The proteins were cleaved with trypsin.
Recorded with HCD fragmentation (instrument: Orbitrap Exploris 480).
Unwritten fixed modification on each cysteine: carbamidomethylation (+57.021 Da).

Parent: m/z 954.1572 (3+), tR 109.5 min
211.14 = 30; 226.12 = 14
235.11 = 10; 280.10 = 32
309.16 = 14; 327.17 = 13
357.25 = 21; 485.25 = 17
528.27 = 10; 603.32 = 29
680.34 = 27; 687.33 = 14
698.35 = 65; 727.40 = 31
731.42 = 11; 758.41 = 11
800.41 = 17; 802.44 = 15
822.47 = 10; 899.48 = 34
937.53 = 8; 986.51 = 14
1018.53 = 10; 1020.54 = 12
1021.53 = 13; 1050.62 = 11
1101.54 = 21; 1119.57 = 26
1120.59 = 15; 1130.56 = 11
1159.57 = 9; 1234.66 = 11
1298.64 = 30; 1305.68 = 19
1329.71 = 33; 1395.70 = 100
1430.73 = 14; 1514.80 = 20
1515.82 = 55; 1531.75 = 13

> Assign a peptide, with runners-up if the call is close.
1. KADGSLDLVSTSNAATPLTTDAKPLLTC 0.99

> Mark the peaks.
y2+ (280.10), b10-NH3++ (485.25), internal-PLTTD (528.27), y5+ (603.32), b14++ (680.34), b7+ (687.33), y6+ (731.42), b8+ (800.41), y7+ (802.44), b9+ (899.48), b10+ (986.51), y9+ (1018.53), y10+ (1119.57), b23-H2O++ (1120.59), b25++ (1234.66), y12+ (1329.71), b15+ (1430.73), b16+ (1531.75)

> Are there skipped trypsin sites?
Cleavage was missed after K1, for a total of 1.

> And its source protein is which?
Superoxide dismutase (sodB, Q1LR01), residues 129 to 156.